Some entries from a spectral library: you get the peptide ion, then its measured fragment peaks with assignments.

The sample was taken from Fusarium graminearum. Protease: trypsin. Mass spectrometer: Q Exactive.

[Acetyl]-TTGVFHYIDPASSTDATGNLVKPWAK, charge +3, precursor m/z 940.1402
200.140	4	y2-18
218.150	10	y2
238.119	5	?
256.127	5	?
284.124	8	b3-18
284.139	9	internal PW
285.157	5	internal GNL
288.120	4	internal TDA
302.135	15	b3
355.177	8	internal PWA
371.157	5	internal DPAS
384.224	5	internal GNLV
386.205	5	internal TGNL
391.145	4	internal SSTD
401.204	16	b4
404.229	6	y3
448.196	4	internal FHY
483.273	9	y4-18
485.272	5	?
501.283	70	y4
506.801	6	y9^2
520.745	6	?
529.241	7	internal HYID
548.273	4	b5
557.326	5	y10^2
559.235	7	internal PASSTD
587.286	11	b10^2
592.843	5	y11^2
611.368	5	?
629.379	26	y5
650.359	4	y12^2
657.329	5	?
676.309	7	?
685.333	23	b6
728.450	13	y6
820.402	5	a7
841.530	7	y7
848.395	24	b7
871.959	10	y17^2
872.463	12	y17^2 13C
933.466	4	?
934.473	6	precursor-17^3
955.581	8	y8
961.482	36	b8
1012.597	27	y9
1045.989	5	b20^2
1058.507	4	b9-18
1076.509	100	b9
1096.614	5	y10-17
1113.645	20	y10
1184.694	13	y11
1244.601	21	b11
1282.685	4	y12-17
1299.716	15	y12
1313.624	11	b12-18
1331.654	7	?
1332.626	7	?
1400.698	9	?
1488.792	4	?
1574.831	4	y15
1634.756	7	b15
1635.730	7	?
1705.753	5	?
1706.791	4	?
P(correct): 99%

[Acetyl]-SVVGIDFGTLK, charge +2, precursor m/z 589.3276
84.082	4	K-17 immonium
86.097	23	L/I immonium
89.061	2	?
111.076	2	?
120.081	8	F immonium
129.103	6	y1-18
130.086	3	y1-17
136.076	4	?
143.119	3	internal GI-28
147.113	10	y1
157.097	3	internal VG
171.113	3	internal GI
171.149	11	internal VV-28
175.120	4	?
183.113	4	?
187.108	3	?
199.145	6	internal VV
201.124	3	a2
208.385	2	?
211.108	98	b2-18
229.119	46	b2
235.108	3	internal DF-28
242.185	2	y2-18
254.151	2	?
260.198	8	y2
263.103	3	internal DF
286.142	4	internal GID
288.135	3	internal FGT-18
300.193	10	a3
306.145	5	internal FGT
320.122	2	?
324.445	2	?
328.188	20	b3
361.245	7	y3
377.145	2	?
385.211	13	b4
400.257	3	y4-18
403.162	5	?
418.218	3	?
418.267	14	y4
421.172	4	internal DFGT
432.259	3	?
516.250	4	?
534.256	3	?
545.344	2	?
547.326	4	y5-18
555.259	2	?
563.286	2	?
565.335	35	y5
573.267	5	?
591.280	6	?
641.333	2	?
658.347	2	?
662.360	3	?
680.364	32	y6
686.357	3	?
772.473	3	?
793.449	12	y7
802.446	2	?
806.442	3	?
832.454	7	y8-18
850.469	100	y8
949.538	25	y9
1130.313	2	?
P(correct): 99%

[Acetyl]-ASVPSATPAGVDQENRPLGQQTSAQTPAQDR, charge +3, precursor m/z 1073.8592
238.120	9	internal PSA-18
254.151	11	?
256.130	7	internal PSA
272.161	7	a3
282.145	23	b3-18
300.155	11	b3
312.156	3	?
313.152	2	?
329.182	3	?
339.167	8	?
357.177	21	internal PSAT
440.214	3	internal PAGVD
586.297	5	y5
656.327	2	b7
687.341	4	y6
796.389	2	?
797.380	2	y7-18
855.428	6	?
855.755	10	?
883.089	2	?
886.435	3	y8
889.091	3	?
889.774	3	?
934.475	5	y17^2
962.483	2	b11-18
968.150	9	?
974.155	15	?
999.493	2	?
1054.523	4	y19-17^2
1056.499	3	y10-18
1063.027	25	y19^2
1075.520	2	?
1112.524	2	?
1120.540	8	y20^2
1121.526	6	?
1170.079	4	y21^2
1198.588	9	y22^2
1202.575	2	y11
1234.105	7	y23^2
1234.590	7	?
1261.110	2	?
1262.100	3	?
1273.633	4	y24-18^2
1282.636	77	y24^2
1311.143	4	?
1324.649	3	y25-17^2
1333.156	14	y25^2
1333.657	25	y25^2 13C
1368.665	4	y26^2
1387.641	2	y13
1403.673	3	y27-17^2
1412.208	7	y27^2
1412.689	12	?
1430.725	2	?
1438.696	4	?
1443.190	3	?
1451.720	10	y28-18^2
1460.714	100	y28^2
1462.677	9	?
1597.812	3	y15
1611.320	2	?
1611.803	2	?
2391.160	2	?
2746.282	3	?
P(correct): 99%